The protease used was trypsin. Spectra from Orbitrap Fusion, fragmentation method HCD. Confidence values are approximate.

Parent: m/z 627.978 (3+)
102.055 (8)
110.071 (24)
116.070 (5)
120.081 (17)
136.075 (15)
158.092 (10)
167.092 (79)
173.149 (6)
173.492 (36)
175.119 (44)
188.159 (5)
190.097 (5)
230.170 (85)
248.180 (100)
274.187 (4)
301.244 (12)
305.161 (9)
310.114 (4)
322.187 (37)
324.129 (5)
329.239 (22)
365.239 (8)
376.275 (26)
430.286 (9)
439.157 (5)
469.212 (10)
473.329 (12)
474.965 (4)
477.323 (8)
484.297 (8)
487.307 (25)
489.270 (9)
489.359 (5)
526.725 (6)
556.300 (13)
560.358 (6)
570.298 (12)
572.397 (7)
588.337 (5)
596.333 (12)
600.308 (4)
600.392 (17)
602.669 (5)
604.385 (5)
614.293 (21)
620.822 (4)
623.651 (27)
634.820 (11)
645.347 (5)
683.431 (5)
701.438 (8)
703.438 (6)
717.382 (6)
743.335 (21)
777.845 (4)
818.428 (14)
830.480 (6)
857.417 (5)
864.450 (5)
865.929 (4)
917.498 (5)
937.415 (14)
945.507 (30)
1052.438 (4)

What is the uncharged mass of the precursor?
1880.912 Da; that is (m/z − 1.00728) times 3.

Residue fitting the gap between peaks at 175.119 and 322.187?
The spacing comes out at 147.068. That corresponds to phenylalanine (F), residue mass 147.068.

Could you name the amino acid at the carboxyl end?
R = arginine.

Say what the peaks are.
* 102.055 = imm. E
* 110.071 = imm. H
* 120.081 = imm. F
* 136.075 = imm. Y
* 158.092 = y1-NH3
* 175.119 = y1
* 230.170 = cleaved tag
* 301.244 = a1
* 305.161 = y2-NH3
* 310.114 = DH[Carbamidomethyl] internal
* 322.187 = y2
* 324.129 = H[Carbamidomethyl]E internal
* 329.239 = b1
* 430.286 = b2
* 439.157 = EDH[Carbamidomethyl] internal
* 469.212 = y6(2+)
* 487.307 = b3
* 526.725 = y7(2+)
* 570.298 = b8(2+)
* 572.397 = a4
* 600.392 = b4
* 614.293 = y4
* 634.820 = b9(2+)
* 683.431 = b5-H2O
* 701.438 = b5
* 743.335 = y5
* 830.480 = b6
* 937.415 = y6
* 945.507 = b7
* 1052.438 = y7

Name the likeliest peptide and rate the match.
[TMT6plex]-VTGLTEDH[Carbamidomethyl]EYEFR
Estimated confidence: strong, 90%
Could also be: nothing close

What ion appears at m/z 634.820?
Peak at m/z 634.820, assigned b9(2+): the first 9 residues (VTGLTEDHE), charge 2+.

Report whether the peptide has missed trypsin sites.
None.

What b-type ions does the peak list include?
b1, b2, b3, b4, b5, b6, b7, b8 and b9.